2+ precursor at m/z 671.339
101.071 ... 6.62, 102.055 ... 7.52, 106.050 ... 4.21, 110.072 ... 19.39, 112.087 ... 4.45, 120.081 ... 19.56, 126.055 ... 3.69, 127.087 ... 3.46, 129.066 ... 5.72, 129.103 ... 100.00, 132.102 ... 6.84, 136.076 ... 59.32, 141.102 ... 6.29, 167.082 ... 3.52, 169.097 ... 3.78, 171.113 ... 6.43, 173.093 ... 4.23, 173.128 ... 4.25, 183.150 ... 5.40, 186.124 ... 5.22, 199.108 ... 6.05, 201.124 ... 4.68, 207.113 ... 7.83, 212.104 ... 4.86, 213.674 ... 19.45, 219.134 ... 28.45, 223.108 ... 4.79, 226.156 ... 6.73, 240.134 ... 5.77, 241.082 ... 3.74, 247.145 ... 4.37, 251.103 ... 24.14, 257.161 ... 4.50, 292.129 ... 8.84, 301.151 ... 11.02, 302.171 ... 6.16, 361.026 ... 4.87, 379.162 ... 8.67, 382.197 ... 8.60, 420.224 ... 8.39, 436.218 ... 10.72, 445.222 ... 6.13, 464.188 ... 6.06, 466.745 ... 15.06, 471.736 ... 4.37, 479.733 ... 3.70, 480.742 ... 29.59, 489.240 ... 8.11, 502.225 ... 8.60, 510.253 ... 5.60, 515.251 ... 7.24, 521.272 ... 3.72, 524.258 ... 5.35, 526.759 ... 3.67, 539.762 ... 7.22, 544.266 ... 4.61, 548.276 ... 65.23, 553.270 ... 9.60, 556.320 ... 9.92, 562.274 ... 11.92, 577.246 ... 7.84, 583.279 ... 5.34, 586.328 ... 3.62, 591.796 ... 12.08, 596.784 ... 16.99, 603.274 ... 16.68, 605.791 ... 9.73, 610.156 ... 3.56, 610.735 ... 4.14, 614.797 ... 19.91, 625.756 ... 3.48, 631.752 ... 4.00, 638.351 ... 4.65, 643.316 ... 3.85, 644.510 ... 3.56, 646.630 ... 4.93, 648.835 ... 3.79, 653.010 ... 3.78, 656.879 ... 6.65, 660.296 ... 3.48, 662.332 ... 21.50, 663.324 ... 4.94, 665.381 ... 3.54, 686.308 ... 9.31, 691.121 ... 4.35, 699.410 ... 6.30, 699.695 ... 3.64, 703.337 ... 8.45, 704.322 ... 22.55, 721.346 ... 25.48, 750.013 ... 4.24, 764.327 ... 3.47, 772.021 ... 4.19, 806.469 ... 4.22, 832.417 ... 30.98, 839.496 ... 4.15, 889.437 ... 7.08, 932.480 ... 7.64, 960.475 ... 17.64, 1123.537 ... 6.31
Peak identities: 136.076 is imm Y, 832.417 is b7, 480.742 is b9++, 219.134 is y2, 704.322 is b6, 662.332 is p-H2O++, 960.475 is b9, 596.784 is b11-H2O++, 603.274 is b5, 562.274 is b10++, 436.218 is b8-H2O++, 605.791 is b11++, 553.270 is b10-H2O++, 686.308 is b6-H2O, 292.129 is internal-GAY, 379.162 is internal-GAYS, 382.197 is y3, 502.225 is b4, 420.224 is internal-KGAY, 932.480 is a9, 102.055 is imm E, 889.437 is b8, 132.102 is y1, 1123.537 is b10, 445.222 is b8++, 510.253 is y5, 201.124 is y2-H2O, 638.351 is y6, 257.161 is internal-KGA, 112.087 is imm R-NH3, 471.736 is b9-H2O++
Leading candidate: RESETTKGAYSL (99%)
Mods: none; Formula: C56H92N16O22; Calculated mass: 1340.6572 Da; Matched intensity: 40%; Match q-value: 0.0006; Precursor neutral mass: 1340.663 Da

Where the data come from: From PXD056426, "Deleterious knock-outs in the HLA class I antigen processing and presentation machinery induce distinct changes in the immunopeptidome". Sample organism: Homo sapiens. Recorded for this sample: strain: HAP1; material: cultured cells; extract: HLA class I immunopeptides (W6/32 immunoprecipitation). Protease treatment was omitted before the peptides were measured. Tandem mass spectra were obtained on Q Exactive HF by means of HCD fragmentation.